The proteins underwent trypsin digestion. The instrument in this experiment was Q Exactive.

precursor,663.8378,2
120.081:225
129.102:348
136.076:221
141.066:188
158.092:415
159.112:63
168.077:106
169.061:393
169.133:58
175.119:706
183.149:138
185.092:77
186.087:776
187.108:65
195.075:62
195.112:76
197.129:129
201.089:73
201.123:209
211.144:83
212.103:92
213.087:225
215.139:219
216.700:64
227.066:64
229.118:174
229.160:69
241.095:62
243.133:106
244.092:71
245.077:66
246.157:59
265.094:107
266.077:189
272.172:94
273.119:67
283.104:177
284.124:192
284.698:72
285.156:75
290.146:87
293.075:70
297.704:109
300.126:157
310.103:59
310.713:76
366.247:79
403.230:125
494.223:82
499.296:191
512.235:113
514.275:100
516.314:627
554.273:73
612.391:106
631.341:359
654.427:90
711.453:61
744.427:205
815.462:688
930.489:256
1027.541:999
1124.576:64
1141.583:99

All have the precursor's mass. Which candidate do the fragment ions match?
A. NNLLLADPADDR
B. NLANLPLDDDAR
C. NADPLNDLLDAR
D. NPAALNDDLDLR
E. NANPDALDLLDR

Answer: E

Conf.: confident
Annotation: 158.092 a2 | 168.077 b2-H2O | 169.061 b2-NH3 | 175.119 y1 | 185.092 internal PD-CO | 186.087 b2 | 201.123 internal LD-CO | 212.103 internal NP | 213.087 internal PD | 229.118 internal LD | 273.119 y2-NH3 | 283.104 b3-NH3 | 284.124 internal PDA | 290.146 y2 | 403.230 y3 | 512.235 internal PDALD | 514.275 y9²⁺ | 516.314 y4 | 631.341 y5 | 744.427 y6 | 815.462 y7 | 930.489 y8 | 1027.541 y9 | 1141.583 y10